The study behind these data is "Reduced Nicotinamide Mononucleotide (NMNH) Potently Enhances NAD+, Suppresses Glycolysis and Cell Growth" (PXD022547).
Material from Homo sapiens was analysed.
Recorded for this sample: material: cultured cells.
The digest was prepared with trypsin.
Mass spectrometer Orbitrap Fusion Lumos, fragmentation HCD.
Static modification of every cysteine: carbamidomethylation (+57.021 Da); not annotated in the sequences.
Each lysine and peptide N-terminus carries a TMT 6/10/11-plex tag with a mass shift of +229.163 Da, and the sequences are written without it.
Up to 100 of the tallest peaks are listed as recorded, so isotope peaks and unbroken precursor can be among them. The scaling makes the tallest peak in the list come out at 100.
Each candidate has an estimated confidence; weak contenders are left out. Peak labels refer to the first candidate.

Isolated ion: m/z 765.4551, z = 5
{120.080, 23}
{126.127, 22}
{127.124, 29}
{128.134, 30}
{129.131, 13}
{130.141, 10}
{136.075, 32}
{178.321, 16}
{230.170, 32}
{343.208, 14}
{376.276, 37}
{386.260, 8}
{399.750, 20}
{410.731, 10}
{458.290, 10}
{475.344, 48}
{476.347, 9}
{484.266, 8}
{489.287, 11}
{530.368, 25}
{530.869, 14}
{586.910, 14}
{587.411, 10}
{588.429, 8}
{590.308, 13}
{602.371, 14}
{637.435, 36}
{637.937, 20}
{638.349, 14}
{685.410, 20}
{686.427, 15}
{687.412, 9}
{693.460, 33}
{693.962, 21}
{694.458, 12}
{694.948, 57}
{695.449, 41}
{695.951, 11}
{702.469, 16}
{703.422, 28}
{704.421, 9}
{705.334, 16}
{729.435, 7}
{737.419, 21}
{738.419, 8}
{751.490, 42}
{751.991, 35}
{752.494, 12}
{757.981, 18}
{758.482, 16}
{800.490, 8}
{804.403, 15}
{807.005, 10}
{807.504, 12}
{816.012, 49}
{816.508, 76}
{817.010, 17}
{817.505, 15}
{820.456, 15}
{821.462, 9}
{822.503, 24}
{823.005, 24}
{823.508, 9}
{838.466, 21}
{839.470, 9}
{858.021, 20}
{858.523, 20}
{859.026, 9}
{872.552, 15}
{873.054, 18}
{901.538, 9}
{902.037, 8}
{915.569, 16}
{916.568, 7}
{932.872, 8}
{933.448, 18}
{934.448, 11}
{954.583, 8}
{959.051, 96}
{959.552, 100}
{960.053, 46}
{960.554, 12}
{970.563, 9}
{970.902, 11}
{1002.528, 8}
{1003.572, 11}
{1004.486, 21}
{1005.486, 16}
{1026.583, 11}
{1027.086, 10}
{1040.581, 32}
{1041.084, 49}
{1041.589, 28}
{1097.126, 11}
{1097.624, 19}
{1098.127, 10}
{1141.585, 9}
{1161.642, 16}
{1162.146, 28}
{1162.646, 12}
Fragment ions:
mz,ion
959.552,b14²⁺ 13C
959.051,b14²⁺
816.508,b6
694.948,y8²⁺
816.012,y10²⁺
1041.084,b15²⁺ 13C
475.344,y2
960.053,b14²⁺ 13C2
751.490,y9²⁺
695.449,y8²⁺ 13C
376.276,y1
637.435,y7²⁺
751.991,y9²⁺ 13C
693.460,b9²⁺
230.170,intact tag
1040.581,b15²⁺
136.075,immonium Y
128.134,reporter
127.124,reporter
1162.146,b17²⁺ 13C
1041.589,b15²⁺ 13C2
703.422,b5
530.368,y5²⁺
823.005,b11²⁺ 13C
822.503,b11²⁺
126.127,reporter
693.962,b9²⁺ 13C
685.410,b5-H2O
858.021,b12²⁺
637.937,y7²⁺ 13C
858.523,b12²⁺ 13C
1097.624,b16²⁺ 13C
873.054,y11²⁺ 13C
757.981,b10²⁺
1161.642,b17²⁺
915.569,b7
758.482,b10²⁺ 13C
702.469,y4
872.552,y11²⁺
817.505,b6 13C
686.427,y8-NH3²⁺
530.869,y5²⁺ 13C
602.371,b4
586.910,y6²⁺
129.131,reporter
960.554,b14²⁺ 13C3
1162.646,b17²⁺ 13C2
807.504,y10-NH3²⁺
752.494,y9²⁺ 13C2
694.458,b9²⁺ 13C2
489.287,b3
695.951,y8²⁺ 13C2
1097.126,b16²⁺
807.005,y10-H2O²⁺
587.411,y6²⁺ 13C
130.141,reporter
1098.127,b16²⁺ 13C2
823.508,b11²⁺ 13C2
859.026,b12²⁺ 13C2
704.421,b5 13C
901.538,b13²⁺
476.347,y2 13C
902.037,b13²⁺ 13C
588.429,y3
729.435,int(LKEE)
916.568,b7 13C
Possible peptides:
  GTTITLVLKEEASDYLELDTIKNLVK (99%)
PTMs: only the fixed ones | Mass error: -0.7 ppm | Intensity explained: 79% | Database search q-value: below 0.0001 | Protein: Endoplasmin (HSP90B1, P14625) | Location: 244-269 | Order not shown by the fragments: G1-T3, L8-K9